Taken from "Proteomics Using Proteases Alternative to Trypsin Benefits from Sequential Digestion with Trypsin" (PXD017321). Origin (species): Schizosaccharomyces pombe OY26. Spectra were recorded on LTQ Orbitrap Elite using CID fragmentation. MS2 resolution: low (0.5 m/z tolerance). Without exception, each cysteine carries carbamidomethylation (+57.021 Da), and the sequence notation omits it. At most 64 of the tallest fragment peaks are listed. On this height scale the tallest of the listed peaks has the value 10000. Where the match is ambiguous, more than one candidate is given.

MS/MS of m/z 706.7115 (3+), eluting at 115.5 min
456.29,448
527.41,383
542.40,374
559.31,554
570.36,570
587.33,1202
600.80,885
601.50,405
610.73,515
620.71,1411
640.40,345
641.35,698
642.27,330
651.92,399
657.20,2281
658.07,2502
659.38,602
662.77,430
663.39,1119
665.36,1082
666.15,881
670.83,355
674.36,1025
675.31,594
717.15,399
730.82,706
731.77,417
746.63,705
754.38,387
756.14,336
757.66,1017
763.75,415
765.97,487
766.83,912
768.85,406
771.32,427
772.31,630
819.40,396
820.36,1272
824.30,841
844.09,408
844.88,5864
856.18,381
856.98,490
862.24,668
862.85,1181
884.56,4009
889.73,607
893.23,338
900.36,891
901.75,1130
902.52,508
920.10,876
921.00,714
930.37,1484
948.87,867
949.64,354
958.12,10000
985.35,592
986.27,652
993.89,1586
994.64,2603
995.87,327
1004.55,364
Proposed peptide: DALNKFTVDLTELARNGQL (very high, 99%)
Calculated monoisotopic mass: 2117.1117 Da | Precursor mass error: +0.5 ppm | Protein: Heat shock protein 104 (hsp104, O94641)
Assigned peaks:
- y5+, 587.33
- y6+, 658.07
- b12-H2O++ or y12++, 665.36
- b12++, 674.36
- b14++, 766.83
- y7+, 771.32
- b7-H2O+, 772.31
- b15++, 844.88
- y8+, 900.36
- b17++, 930.37
- b18++, 993.89
- b9+, 1004.55